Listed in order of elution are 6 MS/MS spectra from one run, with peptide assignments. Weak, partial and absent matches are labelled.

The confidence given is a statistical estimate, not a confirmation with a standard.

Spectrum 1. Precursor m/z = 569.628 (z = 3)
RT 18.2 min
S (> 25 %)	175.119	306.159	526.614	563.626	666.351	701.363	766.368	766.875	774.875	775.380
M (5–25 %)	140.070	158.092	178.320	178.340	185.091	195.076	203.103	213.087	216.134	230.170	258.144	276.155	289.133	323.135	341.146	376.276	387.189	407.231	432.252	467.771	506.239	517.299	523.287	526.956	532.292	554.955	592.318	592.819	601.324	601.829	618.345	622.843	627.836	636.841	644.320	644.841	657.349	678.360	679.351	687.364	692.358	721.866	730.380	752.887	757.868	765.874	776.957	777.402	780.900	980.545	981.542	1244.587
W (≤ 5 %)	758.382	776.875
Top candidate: ETQEREAK[TMT6plex]AEMR (0.99)
Mods: a TMT 6/10/11-plex tag on K8; Formula: C66[13C]4H120N21[15N]O25S; Matched intensity: 60%; Source protein: Coatomer subunit delta (ARCN1, P48444); Location: 149-160; Observed mass: 1705.862 Da; Order not shown by the fragments: T2-R5
Annotated peaks: 175.119 (y(1)) | 306.159 (y(2)) | 506.239 (y(4)) | 432.252 (y(5)(2+)) | 467.771 (y(6)(2+)) | 532.292 (y(7)(2+)) | 526.614 (y(11)(3+)) | 601.324 (b(8)(2+)) | 636.841 (b(9)(2+)) | 701.363 (b(10)(2+)) | 766.875 (b(11)(2+)) | 158.092 (y(1)-NH3) | 289.133 (y(2)-NH3) | 523.287 (y(7)-H2O(2+)) | 601.829 (y(8)-NH3(2+)) | 666.351 (y(9)-NH3(2+)) | 730.380 (y(10)-NH3(2+)) | 780.900 (y(11)-NH3(2+)) | 213.087 (b(2)-H2O) | 341.146 (b(3)-H2O) | 592.318 (b(8)-H2O(2+)) | 627.836 (b(9)-H2O(2+)) | 692.358 (b(10)-H2O(2+)) | 203.103 (a(2)) | 563.626 (precursor-H2O(3+)) | 230.170 (cleaved tag) | 592.819 (b(8)-H2O(2+) 13C)

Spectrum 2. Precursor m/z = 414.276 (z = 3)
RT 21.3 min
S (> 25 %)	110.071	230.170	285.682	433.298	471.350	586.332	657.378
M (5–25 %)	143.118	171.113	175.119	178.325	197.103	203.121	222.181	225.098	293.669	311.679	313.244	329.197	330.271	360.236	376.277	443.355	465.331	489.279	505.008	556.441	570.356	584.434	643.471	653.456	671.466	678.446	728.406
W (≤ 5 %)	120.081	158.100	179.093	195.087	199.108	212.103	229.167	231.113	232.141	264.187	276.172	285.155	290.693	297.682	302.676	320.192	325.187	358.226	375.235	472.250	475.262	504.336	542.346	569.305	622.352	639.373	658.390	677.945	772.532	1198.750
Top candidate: K[TMT6plex]LLSHGK[TMT6plex] (0.80); else none of these (0.20)
Observed mass: 1239.806 Da
Annotated peaks: 376.277 (y(1)) | 433.298 (y(2)) | 570.356 (y(3)) | 285.682 (y(3)(2+)) | 329.197 (y(4)(2+)) | 471.350 (b(2)) | 584.434 (b(3)) | 671.466 (b(4)) | 639.373 (y(4)-H2O) | 320.192 (y(4)-H2O(2+)) | 653.456 (b(4)-H2O) | 330.271 (a(1)) | 443.355 (a(2)) | 556.441 (a(3)) | 643.471 (a(4)) | 195.087 (int. HG) | 197.103 (int. SH-CO) | 225.098 (int. SH) | 110.071 (imm. H) | 230.170 (cleaved tag)

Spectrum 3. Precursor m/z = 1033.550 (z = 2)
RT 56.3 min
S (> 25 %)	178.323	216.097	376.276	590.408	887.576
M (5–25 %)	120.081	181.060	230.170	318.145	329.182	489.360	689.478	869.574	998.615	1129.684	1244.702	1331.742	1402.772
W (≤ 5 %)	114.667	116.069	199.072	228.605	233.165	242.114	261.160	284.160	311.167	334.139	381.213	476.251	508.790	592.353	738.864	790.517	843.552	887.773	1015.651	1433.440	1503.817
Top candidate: SQIFSTASDNQPTVTIK[TMT6plex] (0.99)
Mods: a TMT 6/10/11-plex tag on K17; Formula: C87[13C]4H149N22[15N]O31; Matched intensity: 82%; Source protein: Endoplasmic reticulum chaperone BiP (HSPA5, P11021); Location: 448-464; Observed mass: 2065.085 Da; Order not shown by the fragments: S1-Q2, N10-Q11
Annotated peaks: 376.276 (y(1)) | 489.360 (y(2)) | 590.408 (y(3)) | 689.478 (y(4)) | 790.517 (y(5)) | 887.576 (y(6)) | 1129.684 (y(8)) | 1244.702 (y(9)) | 1331.742 (y(10)) | 1402.772 (y(11)) | 1503.817 (y(12)) | 216.097 (b(2)) | 329.182 (b(3)) | 476.251 (b(4)) | 869.574 (y(6)-H2O) | 998.615 (y(7)-NH3) | 199.072 (b(2)-NH3) | 311.167 (b(3)-H2O) | 233.165 (int. IF-CO) | 261.160 (int. IF) | 120.081 (imm. F) | 230.170 (cleaved tag)

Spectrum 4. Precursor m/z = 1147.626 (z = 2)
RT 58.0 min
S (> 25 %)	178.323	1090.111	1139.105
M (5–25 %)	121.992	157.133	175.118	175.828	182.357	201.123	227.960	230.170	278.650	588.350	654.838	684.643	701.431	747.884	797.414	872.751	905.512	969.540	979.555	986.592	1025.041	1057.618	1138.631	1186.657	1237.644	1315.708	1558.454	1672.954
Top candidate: DIQQHK[TMT6plex]EEAWVIGSVVAR (0.99)
Mods: a TMT 6/10/11-plex tag on K6; Formula: C99[13C]4H165N28[15N]O30; Matched intensity: 69%; Source protein: Trifunctional purine biosynthetic protein adenosine-3 (GART, P22102); Location: 752-769; Observed mass: 2293.237 Da; Order not shown by the fragments: I2-Q3, G13-V16
Annotated peaks: 175.118 (y(1)) | 588.350 (y(6)) | 701.431 (y(7)) | 986.592 (y(9)) | 1057.618 (y(10)) | 1186.657 (y(11)) | 1315.708 (y(12)) | 1672.954 (y(13)) | 905.512 (y(14)(2+)) | 969.540 (y(15)(2+)) | 1090.111 (y(17)(2+)) | 979.555 (b(6)) | 1237.644 (b(8)) | 654.838 (b(9)(2+)) | 747.884 (b(10)(2+)) | 797.414 (b(11)(2+)) | 1025.041 (b(16)(2+)) | 201.123 (a(2)) | 1138.631 (precursor-H2O(2+)) | 1139.105 (precursor-NH3(2+)) | 230.170 (cleaved tag)

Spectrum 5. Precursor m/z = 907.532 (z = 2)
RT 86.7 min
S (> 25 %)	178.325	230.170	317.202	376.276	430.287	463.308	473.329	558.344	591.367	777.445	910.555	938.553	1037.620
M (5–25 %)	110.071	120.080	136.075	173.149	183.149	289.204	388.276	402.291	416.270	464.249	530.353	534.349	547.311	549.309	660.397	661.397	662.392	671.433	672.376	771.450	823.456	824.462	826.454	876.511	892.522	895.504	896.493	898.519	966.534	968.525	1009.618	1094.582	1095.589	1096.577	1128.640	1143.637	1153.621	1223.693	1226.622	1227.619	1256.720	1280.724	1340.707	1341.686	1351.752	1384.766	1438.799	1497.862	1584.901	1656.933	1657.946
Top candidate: [TMT6plex]-SIQLD[Dehydrated]GLVWGASK[TMT6plex] (0.85); else none of these (0.15)
Mods: a TMT 6/10/11-plex tag on the N-terminus, dehydration on D5 and a TMT 6/10/11-plex tag on K13; Formula: C78[13C]8H138N18[15N]2O22; Matched intensity: 60%; Source protein: Elongation factor 1-delta (EEF1D, P29692); Location: 220-232; Observed mass: 1813.049 Da; Order not shown by the fragments: D5-L7
Annotated peaks: 376.276 (y(1)) | 463.308 (y(2)) | 534.349 (y(3)) | 591.367 (y(4)) | 777.445 (y(5)) | 876.511 (y(6)) | 1143.637 (y(9)) | 1256.720 (y(10)) | 1384.766 (y(11)) | 1497.862 (y(12)) | 317.202 (b(1)) | 430.287 (b(2)) | 558.344 (b(3)) | 671.433 (b(4)) | 938.553 (b(7)) | 1037.620 (b(8)) | 1223.693 (b(9)) | 1280.724 (b(10)) | 1351.752 (b(11)) | 1438.799 (b(12)) | 289.204 (a(1)) | 402.291 (a(2)) | 530.353 (a(3)) | 910.555 (a(7)) | 1009.618 (a(8)) | 898.519 (precursor-H2O(2+)) | 230.170 (cleaved tag)

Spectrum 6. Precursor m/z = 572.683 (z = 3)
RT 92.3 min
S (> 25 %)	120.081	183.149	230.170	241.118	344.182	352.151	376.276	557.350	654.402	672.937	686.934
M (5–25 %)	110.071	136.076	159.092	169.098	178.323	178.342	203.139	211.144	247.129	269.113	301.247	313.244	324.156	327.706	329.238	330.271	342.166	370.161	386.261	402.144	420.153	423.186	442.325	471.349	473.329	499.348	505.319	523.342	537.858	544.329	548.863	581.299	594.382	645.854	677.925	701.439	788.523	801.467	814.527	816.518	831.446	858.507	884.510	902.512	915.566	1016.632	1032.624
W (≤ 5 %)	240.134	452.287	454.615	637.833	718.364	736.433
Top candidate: [TMT6plex]-VLDPFTIK[TMT6plex]PLD (0.90); else [TMT6plex]-VIDPFTIK[TMT6plex]PLD (0.05)
The sequence fits with Ile and with Leu.
Mods: a TMT 6/10/11-plex tag on the N-terminus and a TMT 6/10/11-plex tag on K8; Formula: C76[13C]8H136N14[15N]2O21; Matched intensity: 49%; Observed mass: 1715.027 Da; Order not shown by the fragments: L10-D11
Annotated peaks (best match): 247.129 (y(2)) | 344.182 (y(3)) | 701.439 (y(4)) | 814.527 (y(5)) | 915.566 (y(6)) | 329.238 (b(1)) | 442.325 (b(2)) | 557.350 (b(3)) | 654.402 (b(4)) | 801.467 (b(5)) | 902.512 (b(6)) | 686.934 (b(8)(2+)) | 884.510 (b(6)-H2O) | 677.925 (b(8)-H2O(2+)) | 301.247 (a(1)) | 816.518 (int. PFTIK[TMT6plex]) | 120.081 (imm. F) | 230.170 (cleaved tag)

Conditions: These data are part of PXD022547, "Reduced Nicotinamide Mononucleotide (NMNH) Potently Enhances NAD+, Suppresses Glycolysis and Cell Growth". Species: Homo sapiens. Experimental condition: material: cultured cells. Proteins were proteolysed with trypsin. Mass spectrometer Orbitrap Fusion Lumos, fragmentation HCD.